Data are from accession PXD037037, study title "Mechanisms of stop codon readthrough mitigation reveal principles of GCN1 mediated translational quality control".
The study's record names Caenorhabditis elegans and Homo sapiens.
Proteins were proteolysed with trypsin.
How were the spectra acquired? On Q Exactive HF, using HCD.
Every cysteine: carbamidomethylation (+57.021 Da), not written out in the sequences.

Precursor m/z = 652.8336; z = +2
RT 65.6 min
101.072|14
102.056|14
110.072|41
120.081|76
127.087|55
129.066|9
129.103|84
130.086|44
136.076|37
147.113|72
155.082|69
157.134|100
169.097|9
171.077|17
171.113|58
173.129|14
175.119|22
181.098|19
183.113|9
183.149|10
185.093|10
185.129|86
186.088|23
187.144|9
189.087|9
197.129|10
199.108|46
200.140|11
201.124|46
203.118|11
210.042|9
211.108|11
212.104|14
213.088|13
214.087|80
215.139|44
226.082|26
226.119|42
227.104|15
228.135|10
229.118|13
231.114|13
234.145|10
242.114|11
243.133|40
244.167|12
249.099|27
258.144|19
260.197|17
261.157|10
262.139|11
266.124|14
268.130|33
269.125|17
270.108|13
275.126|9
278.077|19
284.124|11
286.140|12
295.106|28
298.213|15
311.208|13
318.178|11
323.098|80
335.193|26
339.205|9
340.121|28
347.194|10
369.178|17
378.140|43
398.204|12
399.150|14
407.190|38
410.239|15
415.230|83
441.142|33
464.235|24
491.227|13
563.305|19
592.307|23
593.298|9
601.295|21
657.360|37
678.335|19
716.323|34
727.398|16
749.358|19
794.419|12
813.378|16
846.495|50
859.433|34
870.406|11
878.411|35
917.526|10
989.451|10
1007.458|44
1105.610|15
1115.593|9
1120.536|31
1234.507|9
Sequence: AIIEEADVETSK [99%]
Molecular formula: C55H93N13O23; Calculated mass: 1303.6507 Da; Error: +1.5 ppm; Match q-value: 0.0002; Protein match: Endocytosis protein RME-8 (rme-8, G5ED36); Protein's organism: Caenorhabditis elegans; Measured neutral mass: 1303.653 Da; Residues whose order the peaks leave open: A1-I2, E5-A6
Assigned peaks:
ion	m/z
y1	147.113
y2	234.145
y3	335.193
y4	464.235
y5	563.305
y6	678.335
y8	878.411
y9	1007.458
y10	1120.536
b2	185.129
b3	298.213
y1-H2O	129.103
y1-NH3	130.086
y9-H2O	989.451
a2	157.134
internal-ADV	286.140
imm E	102.056